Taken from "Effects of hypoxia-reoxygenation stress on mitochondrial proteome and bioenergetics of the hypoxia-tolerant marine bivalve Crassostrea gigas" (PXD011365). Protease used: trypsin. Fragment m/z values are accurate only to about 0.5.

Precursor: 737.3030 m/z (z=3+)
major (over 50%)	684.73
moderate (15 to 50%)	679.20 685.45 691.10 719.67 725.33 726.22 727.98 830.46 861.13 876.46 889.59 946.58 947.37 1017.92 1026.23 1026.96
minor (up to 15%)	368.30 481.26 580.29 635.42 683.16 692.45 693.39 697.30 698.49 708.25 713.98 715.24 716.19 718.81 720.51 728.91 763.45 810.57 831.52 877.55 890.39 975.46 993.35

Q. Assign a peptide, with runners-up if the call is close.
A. SAC[Carbamidomethyl]NGPEEEKDYDSGNFYK
Estimated confidence: very high, 99%
Other candidates: n/a

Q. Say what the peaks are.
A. y11++ 683.16, y17+++ 684.73, b12++ 691.10, y6-H2O 697.30, y6 715.24, y7 830.46, y7 isotope 831.52, y14++ 861.13, y15++ 889.59, y16++ 946.58, y8-H2O 975.46, y8 993.35, y17++ 1026.23

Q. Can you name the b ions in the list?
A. b12.

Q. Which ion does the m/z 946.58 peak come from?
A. m/z: 946.58 | Ion: y16++ | Description: the last 16 residues (NGPEEEKDYDSGNFYK), charge 2+